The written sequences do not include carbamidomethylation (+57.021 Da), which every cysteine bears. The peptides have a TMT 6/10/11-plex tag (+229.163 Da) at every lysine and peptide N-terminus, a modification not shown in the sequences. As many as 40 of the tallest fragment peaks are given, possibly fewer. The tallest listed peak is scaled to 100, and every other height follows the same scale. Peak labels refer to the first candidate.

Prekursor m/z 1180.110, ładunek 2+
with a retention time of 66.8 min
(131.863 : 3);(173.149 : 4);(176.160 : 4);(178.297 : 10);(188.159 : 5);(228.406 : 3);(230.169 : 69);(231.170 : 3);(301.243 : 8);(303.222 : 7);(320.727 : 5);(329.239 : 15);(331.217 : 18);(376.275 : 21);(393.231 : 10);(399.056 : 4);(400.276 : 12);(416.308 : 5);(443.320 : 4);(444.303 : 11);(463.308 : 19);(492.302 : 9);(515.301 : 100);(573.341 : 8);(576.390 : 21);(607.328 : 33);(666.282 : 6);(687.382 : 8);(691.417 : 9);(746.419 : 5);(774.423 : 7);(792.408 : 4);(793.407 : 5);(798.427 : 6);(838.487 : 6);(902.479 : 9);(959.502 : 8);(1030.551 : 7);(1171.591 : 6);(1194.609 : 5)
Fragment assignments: 376.275 y1 +K, 463.308 y2 +S, 576.390 y3 +I, 691.417 y4 +D, 838.487 y5 +F, 793.407 y12^2+, 331.217 b1 +T, 444.303 b2 +I, 573.341 b3 +E, 687.382 b4 +N, 774.423 b5 +S, 902.479 b6 +Q, 959.502 b7 +G, 1030.551 b8 +A, 303.222 a1, 416.308 a2, 1171.591 prec-NH3^2+, 230.169 intact tag, 231.170 intact tag isotope
Candidate: TIENSQGAYQEAFDISK, firm, 99%
Formula: C98[13C]8H165N23[15N]2O35 | Theoretical neutral mass: 2358.2109 Da | Matched intensity: 49% | Cleavages seen: 13 of 16 | Organism: Mus musculus | Precursor neutral mass: 2358.205 Da | Stretches of unproven order: Y9-A12

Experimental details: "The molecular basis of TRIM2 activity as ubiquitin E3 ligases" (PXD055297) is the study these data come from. The study covers Homo sapiens and Mus musculus. The sample: method: TMT isobaric labelling, high pH reversed-phase fractionation, nanoLC-MS/MS DDA; fraction: fraction 10. Digestion: trypsin. Fragmentation used: HCD.